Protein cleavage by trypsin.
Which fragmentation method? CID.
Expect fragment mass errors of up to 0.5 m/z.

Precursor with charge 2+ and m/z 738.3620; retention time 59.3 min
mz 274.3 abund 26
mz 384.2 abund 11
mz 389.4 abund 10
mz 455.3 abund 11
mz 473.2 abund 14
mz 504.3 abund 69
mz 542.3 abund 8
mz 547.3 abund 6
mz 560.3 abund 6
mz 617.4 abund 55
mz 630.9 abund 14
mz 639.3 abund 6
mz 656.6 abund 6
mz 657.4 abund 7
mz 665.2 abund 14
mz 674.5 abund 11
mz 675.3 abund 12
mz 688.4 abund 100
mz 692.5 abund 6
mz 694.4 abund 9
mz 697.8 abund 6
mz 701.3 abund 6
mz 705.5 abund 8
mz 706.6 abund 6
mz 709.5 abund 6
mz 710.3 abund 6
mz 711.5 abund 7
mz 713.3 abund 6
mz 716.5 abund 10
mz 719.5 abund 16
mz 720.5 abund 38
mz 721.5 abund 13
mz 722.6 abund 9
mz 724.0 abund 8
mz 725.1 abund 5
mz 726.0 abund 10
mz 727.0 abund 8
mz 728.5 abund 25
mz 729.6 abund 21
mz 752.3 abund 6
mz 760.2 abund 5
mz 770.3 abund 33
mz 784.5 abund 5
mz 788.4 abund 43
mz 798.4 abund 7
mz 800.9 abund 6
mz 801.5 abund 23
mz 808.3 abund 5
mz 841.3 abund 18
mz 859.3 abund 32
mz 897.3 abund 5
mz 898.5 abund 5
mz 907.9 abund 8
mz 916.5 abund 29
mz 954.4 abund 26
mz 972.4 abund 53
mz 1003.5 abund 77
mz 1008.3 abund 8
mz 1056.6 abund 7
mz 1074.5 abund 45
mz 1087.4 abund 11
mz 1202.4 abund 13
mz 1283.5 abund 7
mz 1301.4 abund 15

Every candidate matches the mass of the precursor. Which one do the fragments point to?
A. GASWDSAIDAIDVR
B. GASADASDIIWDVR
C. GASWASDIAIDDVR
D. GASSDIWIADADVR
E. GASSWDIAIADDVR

C, sequence GASWASDIAIDDVR.

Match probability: 99%
Matched peaks: y2 at 274.3 | b4-H2O at 384.2 | y3 at 389.4 | b5-H2O at 455.3 | b5 at 473.2 | y4 at 504.3 | b6-H2O at 542.3 | b6 at 560.3 | y5 at 617.4 | y11++ at 630.9 | b7-H2O at 657.4 | y12++ at 674.5 | b7 at 675.3 | y6 at 688.4 | b8-H2O at 770.3 | y7-NH3 at 784.5 | b8 at 788.4 | y7 at 801.5 | b9-H2O at 841.3 | b9 at 859.3 | y8-H2O at 898.5 | y8 at 916.5 | b10-H2O at 954.4 | b10 at 972.4 | y9 at 1003.5 | y10-H2O at 1056.6 | y10 at 1074.5 | b11 at 1087.4 | b12 at 1202.4 | b13-H2O at 1283.5 | b13 at 1301.4